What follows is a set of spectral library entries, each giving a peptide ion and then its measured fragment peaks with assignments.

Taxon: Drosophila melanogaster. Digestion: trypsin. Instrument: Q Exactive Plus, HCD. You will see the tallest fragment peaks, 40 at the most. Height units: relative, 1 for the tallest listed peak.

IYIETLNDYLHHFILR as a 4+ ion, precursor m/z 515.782
249.160,"1.00" [a2]
664.349,"0.73" [y10++]
685.415,"0.51" [y5]
771.415,"0.49" [y12++]
277.155,"0.44" [b2]
835.936,"0.39" [y13++]
822.473,"0.37" [y6]
607.328,"0.34" [y9++]
549.814,"0.29" [y8++]
215.139,"0.28" [internal TL]
548.356,"0.28" [y4]
827.429,"0.27" [y13-NH3++]
411.740,"0.26" [y6++]
243.134,"0.23" [internal IE]
826.931,"0.20" [y13-H2O++]
655.837,"0.19" [y10-NH3++]
720.891,"0.19" [y11++]
175.119,"0.16" [y1]
326.171,"0.15" [internal IET-H2O]
762.904,"0.14" [y12-NH3++]
468.283,"0.13" [y7++]
602.319,"0.13" [b5-H2O]
935.557,"0.12" [y7]
489.234,"0.12"
187.144,"0.12" [internal TL-CO]
393.141,"0.12" [internal NDY]
344.182,"0.12" [internal IET]
401.287,"0.11" [y3]
818.422,"0.10"
343.211,"0.10" [y5++]
288.203,"0.08" [y2]
507.245,"0.08" [internal YIET]
390.239,"0.07" [b3]
669.834,"0.07"
620.329,"0.07" [b5]
213.087,"0.06"
406.197,"0.06" [internal YIE]
230.077,"0.06" [internal ND]
519.281,"0.06" [b4]
1098.621,"0.06" [y8]
Certainty: 0.99

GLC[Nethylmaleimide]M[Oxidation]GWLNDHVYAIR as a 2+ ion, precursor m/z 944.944
708.357,"1.00"
912.947,"0.93" [precursor-CH4SO++]
987.503,"0.55" [y8]
1100.586,"0.53" [y9]
522.304,"0.50" [y4]
1088.579,"0.49"
175.119,"0.47" [y1]
758.431,"0.36" [y6]
136.076,"0.33" [imm(Y)]
859.892,"0.31" [y13++]
936.440,"0.30" [precursor-NH3++]
1343.688,"0.30" [y11]
359.241,"0.29" [y3]
827.894,"0.24" [y13-CH4SO++]
1122.530,"0.23"
411.223,"0.22"
201.070,"0.22"
482.260,"0.19"
252.180,"0.19"
1031.559,"0.18"
354.682,"0.18"
873.461,"0.18" [y7]
1201.667,"0.17"
821.437,"0.17"
288.204,"0.17" [y2]
621.373,"0.17" [y5]
185.128,"0.16" [internal AI]
399.170,"0.15" [b3]
371.194,"0.15"
696.330,"0.14"
904.438,"0.14"
242.150,"0.14"
1286.673,"0.14" [y10]
745.864,"0.13" [y12++]
935.942,"0.12" [precursor-H2O++]
449.167,"0.12"
761.311,"0.12"
1367.586,"0.12" [b11]
1024.582,"0.11"
725.307,"0.11" [b6-CH4SO]
Certainty: 0.99